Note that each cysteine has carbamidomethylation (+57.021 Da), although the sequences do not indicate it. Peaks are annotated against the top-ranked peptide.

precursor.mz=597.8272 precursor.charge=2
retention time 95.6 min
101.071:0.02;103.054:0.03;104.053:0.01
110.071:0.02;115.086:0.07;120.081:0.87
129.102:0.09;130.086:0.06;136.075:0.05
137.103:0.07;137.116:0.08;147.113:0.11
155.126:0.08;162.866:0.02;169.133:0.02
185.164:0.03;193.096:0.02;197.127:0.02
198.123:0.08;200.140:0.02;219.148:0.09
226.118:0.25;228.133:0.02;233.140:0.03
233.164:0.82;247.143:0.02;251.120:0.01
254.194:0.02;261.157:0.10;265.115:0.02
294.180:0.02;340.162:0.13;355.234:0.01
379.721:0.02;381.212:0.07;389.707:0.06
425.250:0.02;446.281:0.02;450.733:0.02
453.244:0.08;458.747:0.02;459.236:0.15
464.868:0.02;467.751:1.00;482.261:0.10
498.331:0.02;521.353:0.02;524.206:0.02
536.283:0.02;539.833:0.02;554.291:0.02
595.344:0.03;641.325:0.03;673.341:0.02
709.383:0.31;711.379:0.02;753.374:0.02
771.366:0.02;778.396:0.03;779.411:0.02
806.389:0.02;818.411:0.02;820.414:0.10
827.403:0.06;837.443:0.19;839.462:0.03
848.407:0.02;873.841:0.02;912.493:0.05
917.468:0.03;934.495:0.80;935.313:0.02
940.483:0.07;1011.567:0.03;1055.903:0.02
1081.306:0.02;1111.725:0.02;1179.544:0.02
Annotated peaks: 147.113 (y1 +K) | 294.180 (y2 +F) | 381.212 (y3 +S) | 482.261 (y4 +T) | 595.344 (y5 +L) | 709.383 (y6 +N) | 837.443 (y7 +Q) | 934.495 (y8 +P) | 467.751 (y8++) | 261.157 (b2 +FI) | 129.102 (y1-H2O) | 130.086 (y1-NH3) | 820.414 (y7-NH3) | 917.468 (y8-NH3) | 458.747 (y8-H2O++) | 459.236 (y8-NH3++) | 233.164 (a2) | 198.123 (internal-PQ-CO) | 200.140 (internal-NL-CO) | 226.118 (internal-PQ) | 228.133 (internal-NL) | 340.162 (internal-PQN) | 453.244 (internal-IPQN) | 554.291 (internal-PQNLT) | 641.325 (internal-PQNLTS) | 101.071 (imm(Q)) | 120.081 (imm(F))
Candidate: FIPQNLTSFK
Assignment confidence: 0.99
Modifications: none
Monoisotopic mass: 1193.6445 Da
Mass error: -3.9 ppm
Bonds covered: 8 of 9
Protein match: Regulator of chromosome condensation (RCC1, P18754)
Position in protein: 281-290
Measured neutral mass: 1193.640 Da
Order not shown by the fragments: F1-I2

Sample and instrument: This sample is of Homo sapiens origin. Experimental condition: material: cultured cells; method: SILAC triplex (light, medium, heavy), Q Exactive HCD DDA; mixed cell types: embryonic stem cells, embryonic stem cell-derived MSC, bone marrow-derived MSC; extract: chromatin-bound protein fraction; fraction: 12. The experiment used HCD for fragmentation.